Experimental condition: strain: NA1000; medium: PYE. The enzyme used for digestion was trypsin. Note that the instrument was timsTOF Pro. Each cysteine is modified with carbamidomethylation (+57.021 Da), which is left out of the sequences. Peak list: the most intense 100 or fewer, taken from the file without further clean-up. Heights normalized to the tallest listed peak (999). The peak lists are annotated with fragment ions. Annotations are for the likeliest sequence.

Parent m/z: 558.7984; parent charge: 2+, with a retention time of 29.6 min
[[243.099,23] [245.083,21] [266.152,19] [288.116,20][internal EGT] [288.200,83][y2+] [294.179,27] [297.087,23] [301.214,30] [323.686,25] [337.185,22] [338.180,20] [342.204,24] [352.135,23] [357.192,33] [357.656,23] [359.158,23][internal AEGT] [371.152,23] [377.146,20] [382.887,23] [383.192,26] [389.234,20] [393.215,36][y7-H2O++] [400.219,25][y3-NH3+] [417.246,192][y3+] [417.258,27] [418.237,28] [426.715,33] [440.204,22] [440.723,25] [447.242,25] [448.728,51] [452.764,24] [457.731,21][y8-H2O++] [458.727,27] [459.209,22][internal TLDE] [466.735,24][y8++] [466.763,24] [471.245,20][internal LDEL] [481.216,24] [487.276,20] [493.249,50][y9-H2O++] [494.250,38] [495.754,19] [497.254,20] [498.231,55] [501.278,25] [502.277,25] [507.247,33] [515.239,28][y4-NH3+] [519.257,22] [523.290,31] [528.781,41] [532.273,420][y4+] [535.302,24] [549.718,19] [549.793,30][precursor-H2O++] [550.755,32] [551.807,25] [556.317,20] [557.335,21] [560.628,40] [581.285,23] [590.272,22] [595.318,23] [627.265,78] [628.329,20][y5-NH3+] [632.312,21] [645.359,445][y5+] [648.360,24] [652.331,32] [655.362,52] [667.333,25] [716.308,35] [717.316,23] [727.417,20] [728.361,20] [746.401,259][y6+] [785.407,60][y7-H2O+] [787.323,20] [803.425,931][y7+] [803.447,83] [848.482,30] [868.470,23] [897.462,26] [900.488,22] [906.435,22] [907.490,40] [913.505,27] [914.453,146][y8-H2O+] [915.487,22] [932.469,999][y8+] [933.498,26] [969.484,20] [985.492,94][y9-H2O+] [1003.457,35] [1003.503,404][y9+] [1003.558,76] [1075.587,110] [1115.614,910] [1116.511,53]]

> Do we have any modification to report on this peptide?
No reportable modification.

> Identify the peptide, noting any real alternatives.
LAEGTLDELR
Confidence in the match: almost certain, 99%
Runners-up: none close

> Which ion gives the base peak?
The m/z 932.469 peak is y8+, meaning the last 8 residues (EGTLDELR), charge 1+.

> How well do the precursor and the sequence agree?
Computed m/z 558.7984, giving 0.0 ppm error.